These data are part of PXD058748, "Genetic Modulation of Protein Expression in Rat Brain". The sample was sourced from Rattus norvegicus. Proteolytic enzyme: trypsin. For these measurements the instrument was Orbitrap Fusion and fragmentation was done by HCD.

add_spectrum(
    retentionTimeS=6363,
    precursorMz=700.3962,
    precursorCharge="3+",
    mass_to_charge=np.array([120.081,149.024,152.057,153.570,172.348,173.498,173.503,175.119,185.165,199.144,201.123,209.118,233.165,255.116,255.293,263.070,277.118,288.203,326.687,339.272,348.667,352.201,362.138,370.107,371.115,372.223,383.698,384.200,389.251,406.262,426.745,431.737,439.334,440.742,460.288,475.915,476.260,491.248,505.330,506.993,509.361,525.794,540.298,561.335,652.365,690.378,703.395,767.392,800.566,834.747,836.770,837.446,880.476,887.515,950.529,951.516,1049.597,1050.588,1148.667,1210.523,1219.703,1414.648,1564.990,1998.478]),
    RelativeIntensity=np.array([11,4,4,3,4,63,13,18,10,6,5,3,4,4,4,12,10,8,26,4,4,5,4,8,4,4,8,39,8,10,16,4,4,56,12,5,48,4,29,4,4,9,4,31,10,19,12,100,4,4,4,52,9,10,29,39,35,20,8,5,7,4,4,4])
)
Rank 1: (+304.21)-TVM(+15.99)DLAVVLFETATLR, near certain
Formula: C88[13C]7H160N20[15N]2O28S; Cleavages seen: 15 of 15; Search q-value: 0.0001; Source protein: Endoplasmin (Hsp90b1, Q66HD0); Location: 709-724
Annotation: {"120.08": "Imm-F", "175.12": "y1", "199.14": "int VV", "263.07": "int M(+15.99)D", "277.12": "int FE", "288.20": "y2", "362.14": "int VM(+15.99)D", "372.22": "y3-NH3", "389.25": "y3", "406.26": "b1", "460.29": "y4", "491.25": "int LFET", "505.33": "b2", "561.34": "y5", "652.37": "b3", "690.38": "y6", "703.40": "b4-CH4SO", "767.39": "b4", "837.45": "y7", "880.48": "b5", "887.52": "b6-CH4SO", "950.53": "y8", "951.52": "b6", "1049.60": "y9", "1050.59": "b7", "1148.67": "y10", "1219.70": "y11"}